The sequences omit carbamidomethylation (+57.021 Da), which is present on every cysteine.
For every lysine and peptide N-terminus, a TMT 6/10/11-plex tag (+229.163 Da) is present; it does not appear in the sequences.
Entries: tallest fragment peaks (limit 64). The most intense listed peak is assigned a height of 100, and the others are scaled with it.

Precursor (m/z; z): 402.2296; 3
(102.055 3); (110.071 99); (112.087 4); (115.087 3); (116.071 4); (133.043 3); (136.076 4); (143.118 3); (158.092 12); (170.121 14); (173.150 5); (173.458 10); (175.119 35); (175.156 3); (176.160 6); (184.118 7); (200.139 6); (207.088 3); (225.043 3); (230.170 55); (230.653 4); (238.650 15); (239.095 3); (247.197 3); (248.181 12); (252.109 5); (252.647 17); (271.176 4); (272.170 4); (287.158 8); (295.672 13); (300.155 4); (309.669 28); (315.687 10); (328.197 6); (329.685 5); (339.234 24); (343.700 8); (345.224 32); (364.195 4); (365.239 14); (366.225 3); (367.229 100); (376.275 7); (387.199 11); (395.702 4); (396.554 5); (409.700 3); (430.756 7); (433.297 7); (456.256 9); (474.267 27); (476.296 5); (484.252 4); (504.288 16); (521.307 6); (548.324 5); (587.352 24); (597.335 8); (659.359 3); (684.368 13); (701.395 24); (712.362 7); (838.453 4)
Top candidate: HHNLEGLR
Assignment confidence: 99%
PTMs: only the fixed ones
Chemical formula: C49[13C]4H86N17[15N]O14
Share of listed intensity explained: 69%
Backbone bonds with an ion: 6 of 7
From protein: IQ motif and ubiquitin-like domain-containing protein (IQUB, Q8NA54)
Measured neutral mass: 1203.667 Da
Residues whose order the peaks leave open: G6-L7
Fragment assignments:
367.229  b(1)
110.071  H immonium
230.170  tag ion
175.119  y(1)
345.224  y(3)
309.669  b(3)++
474.267  y(4)
701.395  y(6)
339.234  a(1)
587.352  y(5)
252.647  b(2)++
504.288  b(2)
684.368  y(6)-NH3
158.092  y(1)-NH3
456.256  y(4)-H2O
184.118  b(1)++
328.197  y(3)-NH3
476.296  a(2)
252.109  internal-HN
396.554  precursor-NH3+++
112.087  R-NH3 immonium
271.176  y(2)-NH3
838.453  y(7)
300.155  internal-LEG
102.055  E immonium

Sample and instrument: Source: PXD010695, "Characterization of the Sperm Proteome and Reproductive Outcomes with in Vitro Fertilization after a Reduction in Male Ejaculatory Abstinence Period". The sample was obtained from Homo sapiens. Experimental condition: material: sperm from semen; clinical group: normal. Peptides were generated by digestion with trypsin. Setup: Orbitrap Fusion, HCD.